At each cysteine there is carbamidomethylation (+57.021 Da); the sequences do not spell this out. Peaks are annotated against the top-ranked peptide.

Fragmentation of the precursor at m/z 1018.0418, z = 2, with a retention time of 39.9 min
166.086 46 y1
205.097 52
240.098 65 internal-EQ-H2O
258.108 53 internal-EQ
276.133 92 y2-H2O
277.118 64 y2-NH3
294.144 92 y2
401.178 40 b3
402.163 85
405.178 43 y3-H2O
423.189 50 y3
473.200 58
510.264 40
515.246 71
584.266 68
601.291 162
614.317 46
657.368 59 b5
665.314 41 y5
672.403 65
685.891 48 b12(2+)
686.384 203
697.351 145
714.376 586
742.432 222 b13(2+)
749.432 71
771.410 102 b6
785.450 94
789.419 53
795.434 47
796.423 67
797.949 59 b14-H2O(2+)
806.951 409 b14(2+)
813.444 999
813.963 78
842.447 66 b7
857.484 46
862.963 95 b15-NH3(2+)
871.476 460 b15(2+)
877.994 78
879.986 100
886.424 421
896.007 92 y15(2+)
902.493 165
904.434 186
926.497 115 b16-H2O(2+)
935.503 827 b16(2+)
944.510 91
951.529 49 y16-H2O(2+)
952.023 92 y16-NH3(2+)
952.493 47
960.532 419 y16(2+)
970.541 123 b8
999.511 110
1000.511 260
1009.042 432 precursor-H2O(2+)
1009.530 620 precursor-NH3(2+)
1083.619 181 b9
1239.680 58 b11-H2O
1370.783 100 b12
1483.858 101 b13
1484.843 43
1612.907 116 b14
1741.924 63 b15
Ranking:
1) DERKKNAKISSLLEEQF - very strong, 99%
Modified residues: none | Formula: C88H147N25O30 | Theoretical neutral mass: 2034.0746 Da | Explained intensity: 55% | Cleavages seen: 13 of 16 | Protein's organism: Homo sapiens | Order not fixed by the main ion series: S10-L12

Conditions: Sample source (organism): Homo sapiens. Sample conditions: strain: HEK 293T; extract: chymotrypsin digest. Enzyme: chymotrypsin. Data were collected with HCD fragmentation on Q Exactive.